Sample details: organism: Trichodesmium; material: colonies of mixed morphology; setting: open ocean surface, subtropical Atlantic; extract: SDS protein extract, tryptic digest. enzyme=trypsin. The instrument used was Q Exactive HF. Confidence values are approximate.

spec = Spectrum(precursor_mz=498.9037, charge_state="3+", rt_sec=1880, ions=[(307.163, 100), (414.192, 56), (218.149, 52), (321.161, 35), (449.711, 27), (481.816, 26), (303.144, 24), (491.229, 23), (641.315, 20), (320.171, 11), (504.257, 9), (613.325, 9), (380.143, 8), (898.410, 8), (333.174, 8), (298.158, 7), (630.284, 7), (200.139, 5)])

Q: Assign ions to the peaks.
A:
y2 +AK	218.149
y3 +D	333.174
b2 +YR	320.171
b4 +PS	504.257
b5 +H	641.315
b5^2+	321.161
b7^2+ +AD	414.192
b8 +A	898.410
b8^2+	449.711
y2-18	200.139
b2-17	303.144
b9-18^2+	491.229
internal TYD	380.143

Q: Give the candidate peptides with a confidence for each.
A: YRPSHADATYDAK
Chance of being right: 99%

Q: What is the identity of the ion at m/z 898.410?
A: The annotation at m/z 898.410 is b8, which stands for the first 8 residues (YRPSHADA), charge 1+.

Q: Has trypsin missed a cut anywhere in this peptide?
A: None present.

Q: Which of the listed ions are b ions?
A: b2, b4, b5, b7 and b8.